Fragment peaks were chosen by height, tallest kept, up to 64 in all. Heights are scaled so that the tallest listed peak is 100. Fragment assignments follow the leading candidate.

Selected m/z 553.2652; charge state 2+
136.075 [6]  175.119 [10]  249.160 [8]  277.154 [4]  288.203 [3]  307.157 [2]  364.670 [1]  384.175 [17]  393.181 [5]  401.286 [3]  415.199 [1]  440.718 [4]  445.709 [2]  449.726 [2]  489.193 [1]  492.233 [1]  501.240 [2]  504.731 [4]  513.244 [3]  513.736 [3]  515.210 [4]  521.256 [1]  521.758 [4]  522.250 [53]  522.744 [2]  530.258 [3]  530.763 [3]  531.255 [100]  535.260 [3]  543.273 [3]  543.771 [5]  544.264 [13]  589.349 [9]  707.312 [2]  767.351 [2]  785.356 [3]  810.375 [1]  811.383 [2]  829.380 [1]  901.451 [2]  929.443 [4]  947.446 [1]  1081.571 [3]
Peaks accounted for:
544.26 parent-H2O++
175.12 y1+
589.35 y5+
249.16 a2+
136.08 imm. Y
277.15 b2+
288.20 y2+
401.29 y3+
829.38 y7+
364.67 y6++
Sequence: YLTDGMLLR with an aluminium ion in place of three protons (+23.958 Da) (unlocalised) [low, 40%]

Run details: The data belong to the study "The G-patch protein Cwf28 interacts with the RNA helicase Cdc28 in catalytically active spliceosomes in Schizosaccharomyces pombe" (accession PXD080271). Derived from Schizosaccharomyces pombe. The study asks which proteins associate with the essential fission yeast G-patch protein Cwf28, to place it within the spliceosome. Native Cwf28-containing complexes were isolated by tandem affinity purification from a TAP-tagged strain and identified by LC-MS/MS. Two biological replicates were each measured in technical duplicate, with no control pulldown. Sample details: strain: h- cwf28-TAP::KanMX4; genotype: Cwf28 C-terminally TAP-tagged; material: tandem affinity purification eluate from cells; treatment: bait: Cwf28-TAP; medium: YE + 5S, 32 °C; extract: tandem affinity purification, tryptic digest. Digested with trypsin. MS2 spectra: HCD, acquired on LTQ Orbitrap Elite.